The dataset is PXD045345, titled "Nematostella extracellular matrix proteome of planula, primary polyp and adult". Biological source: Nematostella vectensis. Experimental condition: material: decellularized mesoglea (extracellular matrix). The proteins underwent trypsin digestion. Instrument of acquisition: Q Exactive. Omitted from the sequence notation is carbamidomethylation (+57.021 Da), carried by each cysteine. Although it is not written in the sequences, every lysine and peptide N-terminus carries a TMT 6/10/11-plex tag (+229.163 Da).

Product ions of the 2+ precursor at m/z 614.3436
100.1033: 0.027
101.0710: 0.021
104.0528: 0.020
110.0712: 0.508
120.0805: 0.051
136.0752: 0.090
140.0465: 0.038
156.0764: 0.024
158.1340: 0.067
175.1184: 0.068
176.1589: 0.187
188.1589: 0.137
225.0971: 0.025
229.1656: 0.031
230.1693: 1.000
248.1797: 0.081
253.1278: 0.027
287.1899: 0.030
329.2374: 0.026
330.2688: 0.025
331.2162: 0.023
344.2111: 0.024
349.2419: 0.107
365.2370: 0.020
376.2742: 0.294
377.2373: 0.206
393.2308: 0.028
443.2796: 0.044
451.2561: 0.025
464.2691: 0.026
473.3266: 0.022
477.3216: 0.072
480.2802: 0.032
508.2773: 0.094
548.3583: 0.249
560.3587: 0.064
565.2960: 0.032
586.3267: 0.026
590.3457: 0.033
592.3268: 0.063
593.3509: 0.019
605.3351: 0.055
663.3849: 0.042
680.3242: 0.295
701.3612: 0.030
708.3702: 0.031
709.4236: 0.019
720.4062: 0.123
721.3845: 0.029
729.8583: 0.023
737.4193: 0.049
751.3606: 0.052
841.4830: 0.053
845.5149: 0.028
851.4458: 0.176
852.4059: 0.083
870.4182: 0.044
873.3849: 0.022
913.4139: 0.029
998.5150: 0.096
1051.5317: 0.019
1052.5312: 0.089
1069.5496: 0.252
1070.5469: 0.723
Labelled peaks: 376.27 y1+ | 477.32 y2+ | 548.36 y3+ | 663.38 y4+ | 720.41 y5+ | 851.45 y6+ | 377.24 b1+ | 508.28 b2+ | 565.30 b3+ | 680.32 b4+ | 751.36 b5+ | 852.41 b6+ | 349.24 a1+ | 480.28 a2+ | 605.34 precursor-H2O++ | 104.05 imm M | 120.08 imm F | 230.17 whole tag
Matches:
1. FMGDATK (prob. 99%)
Formula: C49[13C]8H92N10[15N]2O15S; Share of listed intensity explained: 47%; Backbone bonds with an ion: 6 of 6; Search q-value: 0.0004; Protein: Autophagy-related protein 16 domain-containing protein (NEMVEDRAFT_v1g90498, A7RQZ0); Observed mass: 1226.673 Da; Order not fixed by the main ion series: none